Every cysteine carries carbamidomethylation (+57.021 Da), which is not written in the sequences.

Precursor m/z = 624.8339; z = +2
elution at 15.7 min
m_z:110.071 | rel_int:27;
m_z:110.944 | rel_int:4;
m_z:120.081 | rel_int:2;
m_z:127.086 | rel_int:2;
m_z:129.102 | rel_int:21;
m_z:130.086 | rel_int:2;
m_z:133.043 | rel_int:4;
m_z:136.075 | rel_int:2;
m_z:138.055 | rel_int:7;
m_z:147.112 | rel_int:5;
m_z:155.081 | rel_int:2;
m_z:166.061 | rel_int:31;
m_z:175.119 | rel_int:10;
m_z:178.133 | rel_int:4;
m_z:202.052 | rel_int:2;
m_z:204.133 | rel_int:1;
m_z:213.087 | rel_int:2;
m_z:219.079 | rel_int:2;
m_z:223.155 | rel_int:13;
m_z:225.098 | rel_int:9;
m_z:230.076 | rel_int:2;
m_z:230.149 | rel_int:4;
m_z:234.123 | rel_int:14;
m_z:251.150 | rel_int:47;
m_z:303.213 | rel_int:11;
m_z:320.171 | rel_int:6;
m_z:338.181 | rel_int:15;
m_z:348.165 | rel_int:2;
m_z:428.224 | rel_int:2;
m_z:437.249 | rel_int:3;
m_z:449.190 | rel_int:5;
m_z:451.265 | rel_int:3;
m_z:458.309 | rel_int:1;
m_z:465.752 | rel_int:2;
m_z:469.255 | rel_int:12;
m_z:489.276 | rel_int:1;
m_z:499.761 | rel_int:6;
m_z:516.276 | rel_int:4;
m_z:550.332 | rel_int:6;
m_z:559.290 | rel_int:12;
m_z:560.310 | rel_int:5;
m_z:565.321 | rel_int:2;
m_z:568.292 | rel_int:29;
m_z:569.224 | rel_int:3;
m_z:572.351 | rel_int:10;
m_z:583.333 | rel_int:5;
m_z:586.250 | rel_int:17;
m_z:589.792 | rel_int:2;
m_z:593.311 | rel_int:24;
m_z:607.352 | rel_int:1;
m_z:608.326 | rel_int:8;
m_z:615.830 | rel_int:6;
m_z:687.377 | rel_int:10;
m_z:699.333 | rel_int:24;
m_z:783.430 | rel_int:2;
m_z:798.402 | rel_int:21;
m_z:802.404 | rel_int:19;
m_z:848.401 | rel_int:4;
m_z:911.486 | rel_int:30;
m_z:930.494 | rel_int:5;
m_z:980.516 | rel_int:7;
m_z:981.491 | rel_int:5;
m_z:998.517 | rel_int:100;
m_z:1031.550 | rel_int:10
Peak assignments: 998.517 [y8+] | 251.150 [b2+] | 911.486 [y7+] | 568.292 [y9++] | 110.071 [Imm-H] | 699.333 [y5+] | 798.402 [y6+] | 586.250 [y4+] | 338.181 [b3+] | 223.155 [a2+] | 559.290 [y9-H2O++] | 175.119 [y1+] | 225.098 [int HS] | 980.516 [y8-H2O+] | 615.830 [precursor-H2O++] | 550.332 [b5+] | 499.761 [y8++] | 320.171 [b3-H2O+] | 981.491 [y8-NH3+] | 449.190 [y3+] | 133.043 [Imm-C(cam)] | 569.224 [y4-NH3+] | 451.265 [b4+] | 437.249 [int HSLV]
Peptide candidates: {"IHSLVLHNCR": 0.99}
PTMs: only the fixed ones; Chemical formula: C53H89N19O14S; Monoisotopic mass: 1247.6557 Da; Mass error: -2.0 ppm; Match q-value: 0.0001; Protein's organism: Homo sapiens; Neutral mass: 1247.653 Da; Order taken from the database: N8-C9

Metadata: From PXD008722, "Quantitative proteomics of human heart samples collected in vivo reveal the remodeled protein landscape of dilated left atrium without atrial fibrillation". The sample under study is from Homo sapiens. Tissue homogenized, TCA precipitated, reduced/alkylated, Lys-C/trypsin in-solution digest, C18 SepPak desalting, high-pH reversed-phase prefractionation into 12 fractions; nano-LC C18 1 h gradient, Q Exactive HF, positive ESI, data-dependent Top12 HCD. The sample: material: right atrium biopsy; clinical group: mitral valve regurgitation; fraction: 4. Proteins were cut into peptides with trypsin. The experiment used HCD for fragmentation.